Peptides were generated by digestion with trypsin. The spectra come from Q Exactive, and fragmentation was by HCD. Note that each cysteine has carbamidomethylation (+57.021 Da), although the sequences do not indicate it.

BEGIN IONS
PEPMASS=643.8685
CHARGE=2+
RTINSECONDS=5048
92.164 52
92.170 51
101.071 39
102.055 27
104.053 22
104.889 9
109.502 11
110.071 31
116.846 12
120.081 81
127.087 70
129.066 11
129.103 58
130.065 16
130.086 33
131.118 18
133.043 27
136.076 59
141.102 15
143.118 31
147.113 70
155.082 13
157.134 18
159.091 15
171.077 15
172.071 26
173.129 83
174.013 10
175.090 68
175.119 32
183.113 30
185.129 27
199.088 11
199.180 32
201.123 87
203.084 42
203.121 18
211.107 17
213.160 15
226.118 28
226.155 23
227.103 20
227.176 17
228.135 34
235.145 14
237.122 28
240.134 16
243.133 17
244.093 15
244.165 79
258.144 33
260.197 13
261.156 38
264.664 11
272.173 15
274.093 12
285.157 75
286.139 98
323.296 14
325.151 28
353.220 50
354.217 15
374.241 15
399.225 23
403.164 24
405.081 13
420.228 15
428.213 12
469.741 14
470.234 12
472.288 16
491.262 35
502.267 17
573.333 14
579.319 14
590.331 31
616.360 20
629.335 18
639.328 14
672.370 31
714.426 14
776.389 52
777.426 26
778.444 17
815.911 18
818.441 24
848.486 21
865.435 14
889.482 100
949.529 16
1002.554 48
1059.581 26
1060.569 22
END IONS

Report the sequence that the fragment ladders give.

Taking the precursor at m/z 643.8685 with its charge of 2+, we get a neutral mass of 1285.722 Da.

y series, read from the C-terminus, starting from water plus a proton (19.018):
y1 147.113: +128.095 = K
y2 260.197: +113.084 = L/I
y3 420.228: +160.031 = C(+57.02)
y4 491.262: +71.034 = A
y5 590.331: +99.069 = V
y7 818.441: +228.110 = a gap (could be D + L/I, or E + V, or M + P, in either order)
y8 889.482: +71.041 = A
y9 1002.554: +113.072 = L/I
y10 1059.581: +57.027 = G
Last y ion to MH+: 227.15 = a gap (could be A + R, or K + V, in either order)

The b ions, taken from the N-terminus, build up from a proton (1.007):
b2 228.135: +227.128 = a gap (could be A + R, or L/I + N, or Q + V, in either order)
b3 285.157: +57.022 = G

The steps fix <227.128>GLA<228.110>VACLK, where a mass stands for residues that they leave open. L is written for L/I.

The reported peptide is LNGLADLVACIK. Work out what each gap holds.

227.128 Da is LN, whose residues add up to 227.127.
228.110 Da is DL, whose residues add up to 228.111.
The whole peptide comes to 1285.706 Da, against 1285.722 measured.

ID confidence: 0.99
Ions assigned: y1-H2O+ at 129.103; y1-NH3+ at 130.086; Imm-C(cam) at 133.043; y1+ at 147.113; b2-NH3+ at 211.107; b2+ at 228.135; y2+ at 260.197; b3+ at 285.157; y3+ at 420.228; y4+ at 491.262; y5+ at 590.331; b8-H2O+ at 778.444; y7+ at 818.441; y8+ at 889.482; y9+ at 1002.554; y10+ at 1059.581